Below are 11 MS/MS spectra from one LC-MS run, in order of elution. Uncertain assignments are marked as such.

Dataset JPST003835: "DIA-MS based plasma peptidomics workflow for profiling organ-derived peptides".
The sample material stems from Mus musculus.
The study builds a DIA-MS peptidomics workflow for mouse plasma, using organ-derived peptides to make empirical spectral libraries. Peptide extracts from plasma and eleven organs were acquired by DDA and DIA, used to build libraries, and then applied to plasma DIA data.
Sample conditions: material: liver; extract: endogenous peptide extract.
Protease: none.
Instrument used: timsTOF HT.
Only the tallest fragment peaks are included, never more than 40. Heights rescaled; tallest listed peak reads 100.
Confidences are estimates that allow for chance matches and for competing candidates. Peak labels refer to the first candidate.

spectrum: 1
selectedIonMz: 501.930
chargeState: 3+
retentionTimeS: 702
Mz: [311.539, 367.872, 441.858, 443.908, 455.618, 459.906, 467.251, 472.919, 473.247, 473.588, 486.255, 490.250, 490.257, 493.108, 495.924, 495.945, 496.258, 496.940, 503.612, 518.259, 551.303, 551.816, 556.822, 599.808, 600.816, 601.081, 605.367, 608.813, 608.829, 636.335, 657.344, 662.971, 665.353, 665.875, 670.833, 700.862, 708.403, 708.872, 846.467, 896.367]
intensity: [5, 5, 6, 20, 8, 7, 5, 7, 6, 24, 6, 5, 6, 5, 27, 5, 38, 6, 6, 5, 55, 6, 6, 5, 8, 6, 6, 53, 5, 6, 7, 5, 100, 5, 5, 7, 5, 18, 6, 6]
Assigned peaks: 443.908 y11+++, 472.919 y12+++, 490.250 y4-NH3, 495.924 p-H2O+++, 496.258 p-NH3+++, 551.303 y9++, 599.808 y10-H2O++, 608.813 y10++, 665.353 y11++, 670.833 b12-NH3++, 708.872 y12++, 846.467 y7-NH3
Putative peptide: SSLDHTSIRRGFQ (prob. 90%)
Modifications: none; Formula: C63H102N22O21; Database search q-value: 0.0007; Precursor neutral mass: 1502.768 Da; Order taken from the database: H5-Q13

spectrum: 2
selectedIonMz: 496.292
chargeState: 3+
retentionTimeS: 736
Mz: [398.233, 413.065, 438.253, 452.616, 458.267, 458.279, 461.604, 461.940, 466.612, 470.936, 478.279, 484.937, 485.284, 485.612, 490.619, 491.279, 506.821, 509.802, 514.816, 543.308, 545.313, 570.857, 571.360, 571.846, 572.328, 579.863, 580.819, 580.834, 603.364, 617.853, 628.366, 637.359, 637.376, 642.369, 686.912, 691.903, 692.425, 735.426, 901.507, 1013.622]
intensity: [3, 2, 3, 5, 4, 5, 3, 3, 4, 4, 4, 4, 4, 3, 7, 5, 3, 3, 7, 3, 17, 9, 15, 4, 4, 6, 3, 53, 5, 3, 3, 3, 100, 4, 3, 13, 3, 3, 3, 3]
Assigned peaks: 458.279 y13+++, 478.279 b9++, 490.619 p-NH3+++, 509.802 y9++, 545.313 y10++, 572.328 y11-NH3++, 580.834 y11++, 628.366 y12-H2O++, 637.376 y12++, 686.912 y13++
Putative peptide: NVLAAMRKAAAKKD (prob. 90%)
Modifications: none; Formula: C63H115N21O18S; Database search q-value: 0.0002; Precursor neutral mass: 1485.854 Da; Order taken from the database: M6-A9, A10-D14

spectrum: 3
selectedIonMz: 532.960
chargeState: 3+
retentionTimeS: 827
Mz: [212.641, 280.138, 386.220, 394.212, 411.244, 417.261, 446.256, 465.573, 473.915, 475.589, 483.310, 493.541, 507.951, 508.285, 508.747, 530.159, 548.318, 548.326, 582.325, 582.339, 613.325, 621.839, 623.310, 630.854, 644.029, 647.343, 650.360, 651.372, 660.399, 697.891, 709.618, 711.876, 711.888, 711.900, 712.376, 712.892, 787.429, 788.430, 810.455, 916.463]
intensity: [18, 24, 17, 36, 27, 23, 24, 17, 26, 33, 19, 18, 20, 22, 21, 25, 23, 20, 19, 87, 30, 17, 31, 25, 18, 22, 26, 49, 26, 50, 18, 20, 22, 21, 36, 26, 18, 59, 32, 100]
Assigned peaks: 212.641 b4++, 394.212 y7++, 582.339 b6, 621.839 b12-NH3++, 650.360 y6, 711.876 y14-H2O++, 711.888 b13++, 712.376 y14-NH3++, 787.429 y7, 810.455 b8, 916.463 y8
Putative peptide: RAVPASVEHGRVYVG (prob. 90%)
Modifications: none; Formula: C70H113N23O20; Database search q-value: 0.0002; Precursor neutral mass: 1595.858 Da; Order taken from the database: R1-P4, A5-S6, G10-Y13, V14-G15

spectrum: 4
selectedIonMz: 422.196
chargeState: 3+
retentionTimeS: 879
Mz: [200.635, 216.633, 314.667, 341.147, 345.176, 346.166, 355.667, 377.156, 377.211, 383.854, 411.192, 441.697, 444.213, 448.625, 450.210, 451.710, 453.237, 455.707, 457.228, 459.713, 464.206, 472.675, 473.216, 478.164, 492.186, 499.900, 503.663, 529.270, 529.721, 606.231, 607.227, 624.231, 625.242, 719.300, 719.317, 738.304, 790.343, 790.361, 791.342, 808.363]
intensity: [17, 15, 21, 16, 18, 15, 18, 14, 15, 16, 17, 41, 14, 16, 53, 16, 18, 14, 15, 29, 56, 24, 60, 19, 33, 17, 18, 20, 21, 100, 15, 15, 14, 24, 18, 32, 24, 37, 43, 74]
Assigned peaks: 377.156 b3-H2O, 457.228 y4, 464.206 b8-H2O++, 473.216 b8++, 492.186 b4-H2O, 529.721 b9-H2O++, 606.231 b5-H2O, 624.231 b5, 719.317 b6-H2O, 790.343 b7-H2O, 791.342 b7-NH3, 808.363 b7
Putative peptide: EQHDNIAHMVA (prob. 90%)
Modifications: none; Formula: C52H81N17O18S; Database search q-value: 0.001; Precursor neutral mass: 1263.566 Da; Order taken from the database: E1-N5, I6-A7, M9-A11

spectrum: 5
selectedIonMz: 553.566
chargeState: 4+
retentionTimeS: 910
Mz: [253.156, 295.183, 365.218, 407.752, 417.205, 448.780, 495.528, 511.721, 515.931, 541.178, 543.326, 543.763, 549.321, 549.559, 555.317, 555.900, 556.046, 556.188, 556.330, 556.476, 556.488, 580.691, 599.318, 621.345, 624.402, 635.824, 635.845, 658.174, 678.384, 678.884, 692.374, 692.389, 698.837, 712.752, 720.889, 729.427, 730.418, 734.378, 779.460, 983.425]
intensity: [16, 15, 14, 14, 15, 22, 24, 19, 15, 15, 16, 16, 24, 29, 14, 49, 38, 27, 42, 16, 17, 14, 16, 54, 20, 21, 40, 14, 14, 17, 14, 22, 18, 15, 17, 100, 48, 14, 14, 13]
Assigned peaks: 365.218 y6++, 555.317 b10-NH3++, 621.345 b11++, 624.402 b5, 635.845 y11++, 692.389 y12++, 729.427 y6
Putative peptide: KRPKNFGIGQDIQPKRDLT (prob. 90%)
Modifications: none; Formula: C97H163N31O28; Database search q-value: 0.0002; Precursor neutral mass: 2210.235 Da; Order taken from the database: K1-N5, F6-G7, G9-D11, I12-Q13, P14-T19

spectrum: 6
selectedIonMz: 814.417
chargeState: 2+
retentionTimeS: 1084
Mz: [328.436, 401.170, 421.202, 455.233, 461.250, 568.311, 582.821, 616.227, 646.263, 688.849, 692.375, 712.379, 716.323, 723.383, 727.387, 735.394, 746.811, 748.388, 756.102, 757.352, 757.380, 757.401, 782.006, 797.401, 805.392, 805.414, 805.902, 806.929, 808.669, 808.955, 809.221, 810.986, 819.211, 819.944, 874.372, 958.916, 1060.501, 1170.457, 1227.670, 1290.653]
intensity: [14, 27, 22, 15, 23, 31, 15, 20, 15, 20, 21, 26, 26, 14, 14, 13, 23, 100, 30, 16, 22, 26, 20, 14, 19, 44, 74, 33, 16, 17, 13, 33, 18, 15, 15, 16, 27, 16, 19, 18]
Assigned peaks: 401.170 b3, 455.233 y4, 568.311 y5, 616.227 b5-NH3, 748.388 b13++, 805.414 p-H2O++, 805.902 p-NH3++, 1060.501 b9, 1227.670 y11
Putative peptide: (ac)-TEQMTLRGTLKGHN (prob. 90%)
Modifications: acetylation on the N-terminus; Formula: C67H114N22O23S; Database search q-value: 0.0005; Precursor neutral mass: 1626.819 Da; Order taken from the database: T1-Q3, M4-T9, K11-H13

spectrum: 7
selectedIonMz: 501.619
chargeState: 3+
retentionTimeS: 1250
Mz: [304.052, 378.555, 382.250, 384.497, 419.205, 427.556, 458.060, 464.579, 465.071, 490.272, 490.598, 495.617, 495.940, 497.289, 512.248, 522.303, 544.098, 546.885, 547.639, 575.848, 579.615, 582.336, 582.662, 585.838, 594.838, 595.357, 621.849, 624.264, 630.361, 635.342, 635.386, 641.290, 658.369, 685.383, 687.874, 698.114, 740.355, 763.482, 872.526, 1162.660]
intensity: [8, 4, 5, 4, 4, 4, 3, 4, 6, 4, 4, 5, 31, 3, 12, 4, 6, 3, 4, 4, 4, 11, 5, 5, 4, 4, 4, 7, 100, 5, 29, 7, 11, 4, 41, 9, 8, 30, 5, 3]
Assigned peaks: 382.250 y6++, 495.617 p-H2O+++, 495.940 p-NH3+++, 512.248 b5, 522.303 y4, 621.849 y11-NH3++, 624.264 b6-NH3, 630.361 y11++, 635.386 y5, 641.290 b6, 687.874 y12++, 740.355 b7, 763.482 y6, 1162.660 y10
Putative peptide: KDPGNEVKLRLYA (prob. 99%)
Modifications: none; Formula: C67H111N19O20; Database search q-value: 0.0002; Precursor neutral mass: 1501.835 Da; Order taken from the database: G4-N5, R10-A13

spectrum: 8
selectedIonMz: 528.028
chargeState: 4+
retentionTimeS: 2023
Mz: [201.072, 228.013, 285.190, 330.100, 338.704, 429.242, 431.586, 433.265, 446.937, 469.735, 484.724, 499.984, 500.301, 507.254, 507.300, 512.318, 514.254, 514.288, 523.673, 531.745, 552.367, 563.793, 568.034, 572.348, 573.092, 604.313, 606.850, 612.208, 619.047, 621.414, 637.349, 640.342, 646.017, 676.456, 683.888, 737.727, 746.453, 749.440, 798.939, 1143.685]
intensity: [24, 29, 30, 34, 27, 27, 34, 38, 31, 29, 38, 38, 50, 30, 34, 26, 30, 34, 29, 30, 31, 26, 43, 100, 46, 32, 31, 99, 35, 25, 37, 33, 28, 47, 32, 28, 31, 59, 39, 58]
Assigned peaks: 572.348 y9++, 612.208 b5, 646.017 y16+++, 676.456 y5, 749.440 y12++, 1143.685 y9
Putative peptide: (ac)-MEGHDPKEPEQLRKLFI (prob. 90%)
Modifications: acetylation on the N-terminus; Formula: C94H149N25O28S; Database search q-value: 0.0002; Precursor neutral mass: 2108.083 Da; Order taken from the database: E2-D5, P6-E8, P9-L12, R13-I17

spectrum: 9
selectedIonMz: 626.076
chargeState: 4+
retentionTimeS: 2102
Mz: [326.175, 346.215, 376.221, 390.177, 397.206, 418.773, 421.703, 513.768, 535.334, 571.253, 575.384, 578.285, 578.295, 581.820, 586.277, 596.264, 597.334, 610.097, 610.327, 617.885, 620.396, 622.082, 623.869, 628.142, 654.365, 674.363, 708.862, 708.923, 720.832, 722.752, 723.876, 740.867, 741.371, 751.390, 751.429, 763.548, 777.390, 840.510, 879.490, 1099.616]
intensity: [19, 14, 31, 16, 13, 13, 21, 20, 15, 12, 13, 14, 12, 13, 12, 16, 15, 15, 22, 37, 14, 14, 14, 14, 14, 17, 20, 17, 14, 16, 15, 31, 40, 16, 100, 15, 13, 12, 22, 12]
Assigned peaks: 376.221 y6++, 390.177 b3, 397.206 internal PLDA, 421.703 b7++, 513.768 b9++, 578.285 b10++, 654.365 y5, 740.867 b13++, 741.371 b13++ isotope, 751.429 y6, 879.490 y7
Putative peptide: M(ox)KNPFAHLAEPLDAAQPGKRFF (prob. 90%)
Modifications: oxidation on M1; Formula: C115H173N31O30S; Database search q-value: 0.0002; Precursor neutral mass: 2500.275 Da; Order taken from the database: M1-N3, P4-H7, L8-A9, P11-D13, G18-F22

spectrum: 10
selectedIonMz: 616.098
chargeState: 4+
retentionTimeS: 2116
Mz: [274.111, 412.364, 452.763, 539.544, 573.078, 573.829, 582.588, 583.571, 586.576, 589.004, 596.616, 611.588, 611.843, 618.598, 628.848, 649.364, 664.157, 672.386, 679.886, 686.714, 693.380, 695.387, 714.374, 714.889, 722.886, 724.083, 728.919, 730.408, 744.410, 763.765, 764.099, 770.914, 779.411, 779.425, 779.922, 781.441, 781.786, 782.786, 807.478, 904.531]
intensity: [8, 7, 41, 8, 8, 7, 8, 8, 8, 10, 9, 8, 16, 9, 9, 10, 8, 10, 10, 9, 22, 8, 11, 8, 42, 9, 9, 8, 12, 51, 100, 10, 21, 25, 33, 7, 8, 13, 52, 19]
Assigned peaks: 452.763 y8++, 573.078 y20++++, 573.829 y10++, 611.588 p-H2O++++, 611.843 p-NH3++++, 628.848 y11-H2O++, 649.364 b12-H2O++, 672.386 internal PPQVHL, 714.374 b13-NH3++, 722.886 b13++, 763.765 y20+++, 764.099 y20+++ isotope, 770.914 b14-NH3++, 779.425 b14++, 779.922 b14++ isotope, 781.441 b21+++, 807.478 y7, 904.531 y8
Putative peptide: ATPKTQFSGLRQELPPQVHLLT (prob. 90%)
Modifications: none; Formula: C111H181N31O32; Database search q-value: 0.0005; Precursor neutral mass: 2460.363 Da; Order taken from the database: A1-T2, P3-Q12, P16-L21

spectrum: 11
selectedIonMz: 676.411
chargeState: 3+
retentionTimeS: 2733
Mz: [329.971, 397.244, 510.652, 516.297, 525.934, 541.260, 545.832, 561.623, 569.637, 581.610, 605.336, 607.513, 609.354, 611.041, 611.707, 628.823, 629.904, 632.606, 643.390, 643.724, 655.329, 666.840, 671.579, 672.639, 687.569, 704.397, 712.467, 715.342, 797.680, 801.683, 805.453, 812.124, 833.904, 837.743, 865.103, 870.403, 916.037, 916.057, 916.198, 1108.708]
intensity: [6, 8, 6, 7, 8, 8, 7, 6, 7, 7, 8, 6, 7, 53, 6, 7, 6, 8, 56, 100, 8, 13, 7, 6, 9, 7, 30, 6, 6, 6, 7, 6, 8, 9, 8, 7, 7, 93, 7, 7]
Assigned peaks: 397.244 internal PLSV, 611.041 y17+++, 643.390 y18+++, 643.724 y18+++ isotope, 704.397 b7, 712.467 y6, 916.057 y17++, 1108.708 y10
Putative peptide: VPPPEALSKPLSVPTRLLL (prob. 60%)
Precursor neutral mass: 2026.211 Da